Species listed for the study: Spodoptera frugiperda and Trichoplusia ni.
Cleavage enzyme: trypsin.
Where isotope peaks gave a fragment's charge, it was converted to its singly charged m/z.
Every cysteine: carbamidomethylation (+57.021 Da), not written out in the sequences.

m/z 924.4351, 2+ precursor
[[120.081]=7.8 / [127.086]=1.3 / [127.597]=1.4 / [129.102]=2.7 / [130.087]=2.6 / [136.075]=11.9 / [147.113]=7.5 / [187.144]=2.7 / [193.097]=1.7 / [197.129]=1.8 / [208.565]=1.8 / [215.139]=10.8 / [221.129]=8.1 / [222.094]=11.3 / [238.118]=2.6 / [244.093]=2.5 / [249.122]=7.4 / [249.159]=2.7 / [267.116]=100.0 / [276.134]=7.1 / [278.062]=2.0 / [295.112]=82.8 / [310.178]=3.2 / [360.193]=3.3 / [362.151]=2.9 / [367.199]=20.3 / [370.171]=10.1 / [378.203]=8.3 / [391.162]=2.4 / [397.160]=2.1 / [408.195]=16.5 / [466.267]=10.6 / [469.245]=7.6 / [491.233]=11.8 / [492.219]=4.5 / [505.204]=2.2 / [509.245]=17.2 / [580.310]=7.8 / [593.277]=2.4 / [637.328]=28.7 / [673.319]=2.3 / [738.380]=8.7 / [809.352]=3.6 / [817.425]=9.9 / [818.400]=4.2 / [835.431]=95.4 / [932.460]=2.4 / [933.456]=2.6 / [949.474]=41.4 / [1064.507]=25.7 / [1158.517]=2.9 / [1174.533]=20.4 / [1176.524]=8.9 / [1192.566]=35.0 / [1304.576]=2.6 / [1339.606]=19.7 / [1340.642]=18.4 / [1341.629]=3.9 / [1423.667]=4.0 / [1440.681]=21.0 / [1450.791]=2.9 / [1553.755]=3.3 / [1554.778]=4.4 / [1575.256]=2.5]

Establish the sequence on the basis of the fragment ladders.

The precursor m/z of 924.4351 at charge 2+ translates to a neutral mass of 1846.856 Da.

y ladder (C-terminus first), start = water + proton (19.018):
y1 147.113: +128.095 = K
y2 310.178: +163.065 = Y
y3 367.199: +57.021 = G
y4 466.267: +99.068 = V
y5 580.310: +114.043 = N
y6 637.328: +57.018 = G
y7 738.380: +101.052 = T
y8 835.431: +97.051 = P
y9 949.474: +114.043 = N
y10 1064.507: +115.033 = D
y11 1192.566: +128.059 = Q
y13 1440.681: +248.115 = a gap (could be F + T, in either order)
y14 1553.755: +113.074 = L/I
Mass difference, last y ion to MH+: 294.11 = a gap (could be F + M(+15.99), or M + Y, in either order)

The b ladder begins at 1.007 (a proton) and is read from the N-terminus:
b2 295.112: +294.105 = a gap (could be F + M(+15.99), or M + Y, in either order)
b3 408.195: +113.083 = L/I
b4 509.245: +101.050 = T

b 509.245 plus y 1192.566 differs from the neutral mass plus two protons by 147.06 = F

So far the sequence reads <gap 294.105>LTFQDNPTGNVGYK, with masses in place of the unread parts. L stands for leucine or isoleucine, which have the same mass.

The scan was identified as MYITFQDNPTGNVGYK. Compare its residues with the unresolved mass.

MY weighs 294.104, for the gap of 294.105.
Calculated mass 1846.856 Da; observed 1846.856 Da.

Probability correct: 99%
Fragment annotation: immonium F at 120.081; y1-H2O at 129.102; y1-NH3 at 130.087; immonium Y at 136.075; y1 at 147.113; internal IT-CO at 187.144; internal IT-H2O at 197.129; internal IT at 215.139; internal TF-CO at 221.129; internal QD at 244.093; internal TF at 249.122; a2 at 267.116; internal FQ at 276.134; b2 at 295.112; y2 at 310.178; internal YIT-H2O at 360.193; y3 at 367.199; internal NPTG at 370.171; internal YIT at 378.203; internal FQD at 391.162; b3 at 408.195; y4 at 466.267; internal PTGNV at 469.245; b4-H2O at 491.233; internal FQDN at 505.204; b4 at 509.245; y5 at 580.310; y6 at 637.328; y7 at 738.380; y8-H2O at 817.425; y8-NH3 at 818.400; y8 at 835.431; y9-NH3 at 932.460; y9-NH3 13C at 933.456; y9 at 949.474; y10 at 1064.507; y11-H2O at 1174.533; y11 at 1192.566; y13-NH3 at 1423.667; y13 at 1440.681; y14 at 1553.755